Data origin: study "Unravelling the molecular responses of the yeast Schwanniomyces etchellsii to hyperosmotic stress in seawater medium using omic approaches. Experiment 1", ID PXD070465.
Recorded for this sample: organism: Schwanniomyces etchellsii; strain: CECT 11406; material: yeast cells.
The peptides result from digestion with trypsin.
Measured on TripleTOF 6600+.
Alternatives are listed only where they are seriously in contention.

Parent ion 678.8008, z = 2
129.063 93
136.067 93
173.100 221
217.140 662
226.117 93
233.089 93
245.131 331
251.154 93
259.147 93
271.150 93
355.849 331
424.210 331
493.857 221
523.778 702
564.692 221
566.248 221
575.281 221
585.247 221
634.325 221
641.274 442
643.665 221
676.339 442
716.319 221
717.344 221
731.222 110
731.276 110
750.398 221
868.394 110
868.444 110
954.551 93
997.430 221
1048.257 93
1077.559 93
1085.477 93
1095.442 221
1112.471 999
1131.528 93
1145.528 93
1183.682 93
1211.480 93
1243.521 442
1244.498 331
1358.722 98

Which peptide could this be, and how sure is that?
* IMDENIGC(cam)YNK - almost certain, 99%

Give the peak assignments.
217.140 a(2), 245.131 b(2), 641.274 y(5), 716.319 b(6), 868.394 y(7), 997.430 y(8), 1095.442 y(9)-17, 1112.471 y(9), 1243.521 y(10)

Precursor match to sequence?
Theoretical m/z = 678.7998, thus error = +1.5 ppm.

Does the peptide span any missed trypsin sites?
Missed sites: 0.

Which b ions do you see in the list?
b2 and b6.